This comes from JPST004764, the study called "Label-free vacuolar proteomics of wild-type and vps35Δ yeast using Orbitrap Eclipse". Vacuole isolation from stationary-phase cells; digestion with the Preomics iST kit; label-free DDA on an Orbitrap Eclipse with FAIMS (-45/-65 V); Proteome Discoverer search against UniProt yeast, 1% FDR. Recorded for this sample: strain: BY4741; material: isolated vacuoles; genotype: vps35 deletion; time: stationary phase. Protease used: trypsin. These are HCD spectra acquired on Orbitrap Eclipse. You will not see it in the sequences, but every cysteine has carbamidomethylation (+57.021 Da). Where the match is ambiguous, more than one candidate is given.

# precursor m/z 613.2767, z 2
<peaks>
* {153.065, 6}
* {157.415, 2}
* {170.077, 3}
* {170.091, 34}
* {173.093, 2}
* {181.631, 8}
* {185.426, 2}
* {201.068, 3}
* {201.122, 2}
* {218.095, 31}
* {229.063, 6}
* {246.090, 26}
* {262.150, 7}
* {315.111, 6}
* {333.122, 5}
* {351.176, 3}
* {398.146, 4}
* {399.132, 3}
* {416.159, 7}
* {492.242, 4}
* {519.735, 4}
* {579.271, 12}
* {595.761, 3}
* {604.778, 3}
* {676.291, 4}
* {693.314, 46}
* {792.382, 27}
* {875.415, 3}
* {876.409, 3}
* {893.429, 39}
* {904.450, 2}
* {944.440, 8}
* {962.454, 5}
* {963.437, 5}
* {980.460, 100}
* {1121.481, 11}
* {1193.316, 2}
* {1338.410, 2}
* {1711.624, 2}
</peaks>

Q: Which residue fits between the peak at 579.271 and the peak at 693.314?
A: The peaks are 114.043 apart, matching asparagine (N) with residue mass 114.043.

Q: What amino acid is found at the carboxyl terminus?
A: R (arginine).

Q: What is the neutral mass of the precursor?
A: It is 1224.539 Da, since (m/z − 1.00728) × 2 gives that value.

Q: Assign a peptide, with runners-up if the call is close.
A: NMSTVNSTESR
Match probability: 0.99

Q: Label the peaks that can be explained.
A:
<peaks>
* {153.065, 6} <unknown>
* {157.415, 2} <unknown>
* {170.077, 3} <unknown>
* {170.091, 34} <unknown>
* {173.093, 2} <unknown>
* {181.631, 8} <unknown>
* {185.426, 2} <unknown>
* {201.068, 3} <unknown>
* {201.122, 2} <int TV>
* {218.095, 31} <a2>
* {229.063, 6} <b2-NH3>
* {246.090, 26} <b2>
* {262.150, 7} <y2>
* {315.111, 6} <b3-H2O>
* {333.122, 5} <b3>
* {351.176, 3} <unknown>
* {398.146, 4} <unknown>
* {399.132, 3} <unknown>
* {416.159, 7} <b4-H2O>
* {492.242, 4} <y4>
* {519.735, 4} <unknown>
* {579.271, 12} <y5>
* {595.761, 3} <unknown>
* {604.778, 3} <unknown>
* {676.291, 4} <y6-NH3>
* {693.314, 46} <y6>
* {792.382, 27} <y7>
* {875.415, 3} <y8-H2O>
* {876.409, 3} <y8-NH3>
* {893.429, 39} <y8>
* {904.450, 2} <unknown>
* {944.440, 8} <unknown>
* {962.454, 5} <y9-H2O>
* {963.437, 5} <y9-NH3>
* {980.460, 100} <y9>
* {1121.481, 11} <unknown>
* {1193.316, 2} <unknown>
* {1338.410, 2} <unknown>
* {1711.624, 2} <unknown>
</peaks>

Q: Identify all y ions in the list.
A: y2, y4, y5, y6, y7, y8 and y9.